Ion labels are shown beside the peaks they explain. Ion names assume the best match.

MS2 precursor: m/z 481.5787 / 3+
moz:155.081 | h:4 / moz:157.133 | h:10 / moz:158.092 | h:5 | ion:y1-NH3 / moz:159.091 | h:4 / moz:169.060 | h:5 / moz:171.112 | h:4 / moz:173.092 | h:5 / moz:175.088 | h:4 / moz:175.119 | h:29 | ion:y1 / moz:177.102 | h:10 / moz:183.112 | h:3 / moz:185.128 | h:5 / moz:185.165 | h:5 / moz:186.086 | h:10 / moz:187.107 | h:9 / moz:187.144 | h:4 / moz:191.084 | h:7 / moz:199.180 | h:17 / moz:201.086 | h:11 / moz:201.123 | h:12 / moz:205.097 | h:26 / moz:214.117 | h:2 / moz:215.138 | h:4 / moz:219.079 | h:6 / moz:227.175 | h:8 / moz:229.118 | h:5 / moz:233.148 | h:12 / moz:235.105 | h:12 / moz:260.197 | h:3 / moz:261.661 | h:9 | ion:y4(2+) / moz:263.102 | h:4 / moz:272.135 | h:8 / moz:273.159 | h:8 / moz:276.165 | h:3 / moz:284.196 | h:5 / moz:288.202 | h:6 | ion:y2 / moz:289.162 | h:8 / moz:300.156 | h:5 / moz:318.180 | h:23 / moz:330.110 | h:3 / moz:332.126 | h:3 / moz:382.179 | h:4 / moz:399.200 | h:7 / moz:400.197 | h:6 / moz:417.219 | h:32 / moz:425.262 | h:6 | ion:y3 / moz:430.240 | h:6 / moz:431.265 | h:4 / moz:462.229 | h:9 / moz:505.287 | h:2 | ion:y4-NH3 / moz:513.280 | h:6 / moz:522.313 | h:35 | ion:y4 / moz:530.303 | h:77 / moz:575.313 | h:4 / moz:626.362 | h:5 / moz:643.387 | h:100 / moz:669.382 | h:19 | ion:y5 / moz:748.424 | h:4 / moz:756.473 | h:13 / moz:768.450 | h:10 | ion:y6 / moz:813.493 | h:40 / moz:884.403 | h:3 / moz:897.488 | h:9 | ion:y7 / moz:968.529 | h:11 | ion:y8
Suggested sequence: AGQSMAEVFPHLR (confidence 99%)
Mods: none; Mass error: +0.5 ppm; Share of listed intensity explained: 19%; Backbone bonds with an ion: 8 of 12; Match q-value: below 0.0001; Protein: N-acetyl-gamma-glutamyl-phosphate reductase (argC, Q5LS92); Protein positions: 39-51; Organism: Ruegeria pomeroyi; Precursor neutral mass: 1441.714 Da

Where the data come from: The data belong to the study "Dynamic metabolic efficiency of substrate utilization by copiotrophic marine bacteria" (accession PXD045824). Species listed for the study: Alteromonas macleodii and Ruegeria pomeroyi DSS-3. The sample: strain: DSS-3; material: cells; medium: acetate. Digestion was done with trypsin. Data were collected on Orbitrap Fusion.